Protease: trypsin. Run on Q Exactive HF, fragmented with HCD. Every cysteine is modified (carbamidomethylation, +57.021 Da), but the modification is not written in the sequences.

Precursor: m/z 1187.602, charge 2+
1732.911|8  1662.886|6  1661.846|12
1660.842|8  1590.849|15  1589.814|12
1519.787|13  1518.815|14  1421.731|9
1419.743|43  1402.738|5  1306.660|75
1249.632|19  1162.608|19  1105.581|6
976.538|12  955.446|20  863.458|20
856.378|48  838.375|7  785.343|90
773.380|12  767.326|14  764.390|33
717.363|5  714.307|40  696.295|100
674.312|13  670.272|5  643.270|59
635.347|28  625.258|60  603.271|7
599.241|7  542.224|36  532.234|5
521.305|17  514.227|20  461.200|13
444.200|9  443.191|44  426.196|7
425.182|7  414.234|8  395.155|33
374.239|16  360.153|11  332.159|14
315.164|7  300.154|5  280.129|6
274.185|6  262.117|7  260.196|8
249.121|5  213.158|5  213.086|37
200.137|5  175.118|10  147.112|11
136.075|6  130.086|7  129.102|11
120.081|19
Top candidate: (-17.03)-QAPDFTAAAVLGSGEIVENFNLK
Assignment confidence: very strong, 99%
Calculated monoisotopic mass: 2373.1852 Da; Precursor neutral mass: 2373.189 Da
Peak identities:
imm F: 120.08
y1-H2O: 129.10
y1-NH3: 130.09
y1: 147.11
internal PD: 213.09
internal VL: 213.16
internal FT: 249.12
y2: 260.20
b3-H2O: 262.12
b3: 280.13
internal GEI: 300.15
internal TAAA: 315.16
internal PDF: 360.15
y3: 374.24
b4: 395.16
internal PDFT: 461.20
a5: 514.23
y4: 521.31
b5: 542.22
internal PDFTAA: 603.27
b6-H2O: 625.26
y5: 635.35
b6: 643.27
b7-H2O: 696.30
b7: 714.31
y6: 764.39
b8-H2O: 767.33
b8: 785.34
b9-H2O: 838.38
b9: 856.38
y7: 863.46
b10: 955.45
y8: 976.54
y9: 1105.58
y10: 1162.61
y11: 1249.63
y12: 1306.66
y13: 1419.74
y14: 1518.82